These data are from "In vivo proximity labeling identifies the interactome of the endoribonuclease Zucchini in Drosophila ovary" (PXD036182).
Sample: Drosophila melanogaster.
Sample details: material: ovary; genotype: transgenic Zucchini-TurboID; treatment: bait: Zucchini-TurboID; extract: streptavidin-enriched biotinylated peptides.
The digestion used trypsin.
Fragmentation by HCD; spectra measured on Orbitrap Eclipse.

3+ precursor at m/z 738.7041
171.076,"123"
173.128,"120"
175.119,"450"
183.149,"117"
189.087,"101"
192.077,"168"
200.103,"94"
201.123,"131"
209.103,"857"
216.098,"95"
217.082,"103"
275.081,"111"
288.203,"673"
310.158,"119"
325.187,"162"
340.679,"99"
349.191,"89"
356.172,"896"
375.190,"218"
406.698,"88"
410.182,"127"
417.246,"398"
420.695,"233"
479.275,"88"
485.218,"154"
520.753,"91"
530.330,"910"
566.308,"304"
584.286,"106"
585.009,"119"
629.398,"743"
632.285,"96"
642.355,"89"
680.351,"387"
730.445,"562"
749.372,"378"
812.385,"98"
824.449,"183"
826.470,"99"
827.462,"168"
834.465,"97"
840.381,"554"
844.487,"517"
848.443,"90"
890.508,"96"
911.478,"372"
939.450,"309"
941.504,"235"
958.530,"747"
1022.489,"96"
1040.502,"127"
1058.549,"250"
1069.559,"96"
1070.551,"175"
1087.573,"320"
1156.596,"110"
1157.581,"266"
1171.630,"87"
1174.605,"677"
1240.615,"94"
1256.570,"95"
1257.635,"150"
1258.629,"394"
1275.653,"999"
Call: AHFPINC[Carbamidomethyl]VTSENNTVIEIR (prob. 99%)
Calculated monoisotopic mass: 2213.0899 Da | Error: +0.3 ppm | Bond coverage: 16 of 18 | Source protein: Large ribosomal subunit protein uL6 (RpL9, P50882) | Peptide ends: one end was not made by the enzyme | Order not shown by the fragments: A1-H2, P4-I5
Ion assignments:
171.076 int(TS-H2O)
173.128 int(VT-CO)
175.119 y1
189.087 int(TS)
201.123 int(VT)
209.103 b2
216.098 int(NT)
217.082 int(SE)
275.081 int(NC[Carbamidomethyl])
288.203 y2
325.187 int(PIN)
340.679 b6²⁺
356.172 b3
417.246 y3
420.695 b7²⁺
485.218 int(PINC[Carbamidomethyl])
520.753 b9²⁺
530.330 y4
566.308 b5
584.286 int(PINC[Carbamidomethyl]V)
629.398 y5
680.351 b6
730.445 y6
812.385 a7
826.470 y7-H2O
827.462 y7-NH3
840.381 b7
844.487 y7
939.450 b8
941.504 y8-NH3
958.530 y8
1022.489 b9-H2O
1040.502 b9
1069.559 y9-H2O
1070.551 y9-NH3
1087.573 y9
1156.596 y10-H2O
1157.581 y10-NH3
1174.605 y10
1256.570 b11
1257.635 y11-H2O
1258.629 y11-NH3
1275.653 y11